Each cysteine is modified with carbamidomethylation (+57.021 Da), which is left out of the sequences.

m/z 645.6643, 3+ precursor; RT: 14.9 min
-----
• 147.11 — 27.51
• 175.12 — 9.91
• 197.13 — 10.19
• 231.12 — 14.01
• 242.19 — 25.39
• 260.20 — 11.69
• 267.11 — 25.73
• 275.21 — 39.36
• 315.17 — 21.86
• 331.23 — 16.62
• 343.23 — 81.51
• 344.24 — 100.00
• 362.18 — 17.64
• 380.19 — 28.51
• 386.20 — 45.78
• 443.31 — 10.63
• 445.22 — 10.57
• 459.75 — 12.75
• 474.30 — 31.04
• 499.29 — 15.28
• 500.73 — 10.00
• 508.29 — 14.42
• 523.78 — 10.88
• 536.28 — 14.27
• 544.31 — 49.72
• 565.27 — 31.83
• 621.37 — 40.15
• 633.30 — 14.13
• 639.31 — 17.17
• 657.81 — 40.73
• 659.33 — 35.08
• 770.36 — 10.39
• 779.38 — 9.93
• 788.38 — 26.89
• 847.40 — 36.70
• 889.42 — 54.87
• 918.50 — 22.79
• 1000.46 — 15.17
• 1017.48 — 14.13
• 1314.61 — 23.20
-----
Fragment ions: 147.11 [y1], 275.21 [y2], 544.31 [y5], 659.33 [y6], 788.38 [y7], 889.42 [y8], 445.22 [y8^2], 1017.48 [y9], 1314.61 [y12], 657.81 [y12^2], 847.40 [y15^2], 565.27 [y15^3], 242.19 [b2], 508.29 [b4], 621.37 [b5], 918.50 [b8], 459.75 [b8^2], 523.78 [b9^2], 770.36 [y7-18], 1000.46 [y9-17], 500.73 [y9-17^2], 267.11 [internal HE], 362.18 [internal HEI-18], 380.19 [internal HEI]
Candidates: {"IKHEIPAEQTEDGPDKK": 0.99}
Modified residues: none
Calculated monoisotopic mass: 1933.9745 Da
Matched intensity: 60%
Bond coverage: 10 of 16
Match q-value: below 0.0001
Protein: Ubiquitin carboxyl-terminal hydrolase (100122689, A0A7M7TC85)
Location: 71-87

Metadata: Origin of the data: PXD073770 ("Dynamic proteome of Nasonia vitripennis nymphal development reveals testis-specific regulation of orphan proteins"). The sample was prepared from Nasonia vitripennis. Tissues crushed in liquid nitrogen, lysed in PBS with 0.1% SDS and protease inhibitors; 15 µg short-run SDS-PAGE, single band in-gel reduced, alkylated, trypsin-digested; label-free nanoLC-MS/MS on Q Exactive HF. Proteolysis was carried out with trypsin. Instrument: Q Exactive HF.